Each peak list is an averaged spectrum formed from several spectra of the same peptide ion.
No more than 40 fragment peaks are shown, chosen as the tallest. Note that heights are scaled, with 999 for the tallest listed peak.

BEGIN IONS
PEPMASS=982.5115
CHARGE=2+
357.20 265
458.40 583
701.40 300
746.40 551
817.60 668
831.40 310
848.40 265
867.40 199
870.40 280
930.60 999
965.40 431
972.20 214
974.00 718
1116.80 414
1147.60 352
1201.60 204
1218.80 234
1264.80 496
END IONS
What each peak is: 930.60 = y_9 | 974.00 = precursor-18^2 | 817.60 = y_8 | 458.40 = y_4 | 746.40 = y_7 | 1116.80 = y_11 | 1147.60 = b_10 | 831.40 = b_7-17 | 701.40 = b_6 | 848.40 = b_7 | 357.20 = y_3 | 1218.80 = b_11 | 1201.60 = b_11-17
Best candidate: DLMNQVFSVIANSSTPLK - high
Formula: C86H142N22O28S; Monoisotopic mass: 1963.0085 Da

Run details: Biological source: Danio rerio. Ion dissociation was performed by CID. Expect fragment mass errors of up to 0.5 m/z.